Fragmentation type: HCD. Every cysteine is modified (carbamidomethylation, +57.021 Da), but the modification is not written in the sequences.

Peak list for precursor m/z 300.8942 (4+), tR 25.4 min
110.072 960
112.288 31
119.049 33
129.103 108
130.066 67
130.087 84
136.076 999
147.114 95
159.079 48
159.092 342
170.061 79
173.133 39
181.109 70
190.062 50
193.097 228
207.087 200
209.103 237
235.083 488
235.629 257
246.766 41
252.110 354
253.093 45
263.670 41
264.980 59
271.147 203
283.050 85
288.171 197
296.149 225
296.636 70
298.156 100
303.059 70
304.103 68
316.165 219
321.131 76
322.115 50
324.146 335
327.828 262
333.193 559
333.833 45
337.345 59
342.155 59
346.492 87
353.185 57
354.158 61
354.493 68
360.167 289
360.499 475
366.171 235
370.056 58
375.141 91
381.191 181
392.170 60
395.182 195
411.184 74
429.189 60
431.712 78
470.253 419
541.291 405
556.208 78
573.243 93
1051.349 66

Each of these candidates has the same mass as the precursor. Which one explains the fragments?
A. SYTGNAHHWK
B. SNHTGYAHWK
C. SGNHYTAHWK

B. Ion types: b and y; matched: 4 for A, 9 for B and 6 for C.

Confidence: 0.99
Peak assignments: 147.114 -> y1, 333.193 -> y2, 470.253 -> y3, 235.629 -> y3 2+, 541.291 -> y4, 271.147 -> y4 2+, 381.191 -> y6 2+, 431.712 -> y7 2+, 333.833 -> y8 3+, 129.103 -> y1-H2O, 130.087 -> y1-NH3, 316.165 -> y2-NH3, 321.131 -> b3-H2O, 322.115 -> b3-NH3, 296.636 -> prec-NH3 4+, 181.109 -> int(AH-CO), 209.103 -> int(AH), 252.110 -> int(NH), 296.149 -> int(HW-CO), 324.146 -> int(HW), 395.182 -> int(AHW), 429.189 -> int(GYAH), 110.072 -> imm H, 136.076 -> imm Y, 159.092 -> imm W